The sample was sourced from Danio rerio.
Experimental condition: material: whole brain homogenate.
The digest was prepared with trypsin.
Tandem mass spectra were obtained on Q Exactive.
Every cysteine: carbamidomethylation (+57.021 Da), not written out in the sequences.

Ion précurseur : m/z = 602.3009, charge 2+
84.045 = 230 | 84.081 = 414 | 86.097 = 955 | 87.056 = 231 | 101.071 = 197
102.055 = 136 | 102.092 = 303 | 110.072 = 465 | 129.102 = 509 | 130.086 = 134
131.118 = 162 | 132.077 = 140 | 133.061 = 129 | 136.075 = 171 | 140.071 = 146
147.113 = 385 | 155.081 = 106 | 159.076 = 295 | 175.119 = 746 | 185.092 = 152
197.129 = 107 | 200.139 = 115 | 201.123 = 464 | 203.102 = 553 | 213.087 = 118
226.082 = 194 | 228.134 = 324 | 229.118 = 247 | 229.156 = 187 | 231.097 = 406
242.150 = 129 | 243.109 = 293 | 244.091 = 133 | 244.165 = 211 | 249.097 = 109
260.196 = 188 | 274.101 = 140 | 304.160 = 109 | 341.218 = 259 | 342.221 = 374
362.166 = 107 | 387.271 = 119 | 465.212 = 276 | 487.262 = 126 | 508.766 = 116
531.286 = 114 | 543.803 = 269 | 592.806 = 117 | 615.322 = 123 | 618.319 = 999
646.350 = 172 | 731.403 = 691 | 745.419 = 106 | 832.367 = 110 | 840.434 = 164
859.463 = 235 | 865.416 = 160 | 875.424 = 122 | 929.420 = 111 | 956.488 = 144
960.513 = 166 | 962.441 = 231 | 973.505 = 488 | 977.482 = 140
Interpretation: TENQISNLER (prob. 99%)
PTMs: none
Molecular formula: C48H82N16O20
Calculated monoisotopic mass: 1202.5891 Da
Error: -1.6 ppm
Intensity explained: 39%
Bond coverage: 7 of 9
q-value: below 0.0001
Protein's organism: Danio rerio
Observed mass: 1202.587 Da
Residues whose order the peaks leave open: T1-E2, N7-L8
Marked peaks: 175.12: y1, 304.16: y2, 531.29: y4, 618.32: y5, 731.40: y6, 859.46: y7, 973.51: y8, 231.10: b2, 213.09: b2-H2O, 203.10: a2, 84.05: imm(E-H2O), 86.10: imm(L/I), 87.06: imm(N), 101.07: imm(Q), 102.06: imm(E)